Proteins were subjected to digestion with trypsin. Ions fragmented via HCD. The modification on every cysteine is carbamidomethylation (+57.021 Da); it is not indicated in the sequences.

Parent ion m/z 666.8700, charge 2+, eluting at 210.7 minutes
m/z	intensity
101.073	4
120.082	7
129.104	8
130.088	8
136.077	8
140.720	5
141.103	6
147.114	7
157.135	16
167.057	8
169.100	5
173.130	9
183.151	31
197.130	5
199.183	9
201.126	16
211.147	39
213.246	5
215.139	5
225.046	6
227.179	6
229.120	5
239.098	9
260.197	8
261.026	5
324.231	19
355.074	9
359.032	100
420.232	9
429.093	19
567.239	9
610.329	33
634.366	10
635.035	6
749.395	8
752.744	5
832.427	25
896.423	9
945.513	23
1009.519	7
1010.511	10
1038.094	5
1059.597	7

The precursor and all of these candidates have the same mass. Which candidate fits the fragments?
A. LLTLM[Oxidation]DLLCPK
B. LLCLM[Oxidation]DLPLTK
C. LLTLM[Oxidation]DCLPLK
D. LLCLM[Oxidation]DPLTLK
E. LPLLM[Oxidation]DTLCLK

E - LPLLM[Oxidation]DTLCLK. b and y ions matched in the spectrum: 3 for A, 3 for B, 4 for C, 4 for D and 10 for E.

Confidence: confident, 99%
Fragment assignments: {"211.147": "b2", "610.329": "y10²⁺", "183.151": "a2", "832.427": "y7-CH4SO", "945.513": "y8-CH4SO", "324.231": "b3", "634.366": "y5", "896.423": "y7", "420.232": "y3", "260.197": "y2", "749.395": "y6", "130.088": "y1-NH3", "129.104": "y1-H2O", "147.114": "y1", "1009.519": "y8"}